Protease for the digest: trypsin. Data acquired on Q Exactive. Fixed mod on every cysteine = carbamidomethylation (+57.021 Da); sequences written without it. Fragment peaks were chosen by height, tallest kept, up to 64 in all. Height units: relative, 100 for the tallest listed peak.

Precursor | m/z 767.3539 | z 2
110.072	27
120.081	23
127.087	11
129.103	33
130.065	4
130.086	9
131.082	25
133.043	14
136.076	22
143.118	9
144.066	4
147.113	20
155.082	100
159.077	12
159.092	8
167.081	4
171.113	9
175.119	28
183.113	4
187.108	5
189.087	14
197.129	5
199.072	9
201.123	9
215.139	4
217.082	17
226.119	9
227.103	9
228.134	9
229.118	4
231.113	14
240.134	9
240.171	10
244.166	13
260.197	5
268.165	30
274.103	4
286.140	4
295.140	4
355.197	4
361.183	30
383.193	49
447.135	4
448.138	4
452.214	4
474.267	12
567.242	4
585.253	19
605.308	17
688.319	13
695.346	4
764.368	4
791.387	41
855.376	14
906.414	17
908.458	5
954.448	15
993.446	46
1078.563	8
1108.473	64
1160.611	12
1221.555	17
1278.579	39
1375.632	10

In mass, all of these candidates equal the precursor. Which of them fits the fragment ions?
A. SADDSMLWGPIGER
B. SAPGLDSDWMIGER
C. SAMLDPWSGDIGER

Pick B, SAPGLDSDWMIGER. Ion matches (b and y): 7 for A, 13 for B and 6 for C.

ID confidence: high, 99%
Ions assigned: {"131.082": "a_2", "159.077": "b_2", "159.092": "immonium W", "175.119": "y_1", "226.119": "int(APG)", "228.134": "a_3", "268.165": "int(PGL)", "286.140": "int(GLD)", "295.140": "b_4-H2O", "361.183": "y_3", "383.193": "int(PGLD)", "474.267": "y_4", "585.253": "int(PGLDSD)", "605.308": "y_5", "688.319": "y_12++", "791.387": "y_6", "906.414": "y_7", "993.446": "y_8", "1108.473": "y_9", "1221.555": "y_10", "1278.579": "y_11", "1375.632": "y_12"}